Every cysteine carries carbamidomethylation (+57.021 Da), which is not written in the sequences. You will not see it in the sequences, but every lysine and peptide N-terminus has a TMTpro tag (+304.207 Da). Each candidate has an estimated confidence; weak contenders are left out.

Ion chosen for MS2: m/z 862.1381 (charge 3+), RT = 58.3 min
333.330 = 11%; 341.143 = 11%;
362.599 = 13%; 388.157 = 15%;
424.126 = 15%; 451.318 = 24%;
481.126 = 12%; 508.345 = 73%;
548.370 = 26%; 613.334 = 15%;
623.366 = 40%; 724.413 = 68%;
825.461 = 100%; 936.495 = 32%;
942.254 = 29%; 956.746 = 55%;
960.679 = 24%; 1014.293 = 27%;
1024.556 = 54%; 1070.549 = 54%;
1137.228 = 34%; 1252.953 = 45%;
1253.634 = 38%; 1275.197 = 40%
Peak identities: 451.318 -> y1; 623.366 -> y3; 724.413 -> y4; 825.461 -> y5; 936.495 -> y6-NH3; 1024.556 -> y7
Putative IDs: {"RSALQSINEWAAQTTDGK": 0.90}
Modifications: only the fixed ones
Formula: C99[13C]14H184N28[15N]4O36
Theoretical neutral mass: 2583.3902 Da
Matched intensity: 37%
Cleavages seen: 5 of 17
Protein match: Serpin H1 (SERPINH1, P50454)
Residues: 167-184
Taxon: Homo sapiens

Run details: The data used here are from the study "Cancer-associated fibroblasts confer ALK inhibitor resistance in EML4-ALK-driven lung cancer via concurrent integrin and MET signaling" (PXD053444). Organism: Homo sapiens. Experimental condition: run type: fraction series; extract: whole proteome (no phospho-enrichment); tmt channels: vehicle (DMSO) or ALK inhibitor (AL1), monoculture or coculture with fibroblasts, 4 replicates each; fraction: 01. Protease: trypsin. The spectra were recorded on Q Exactive.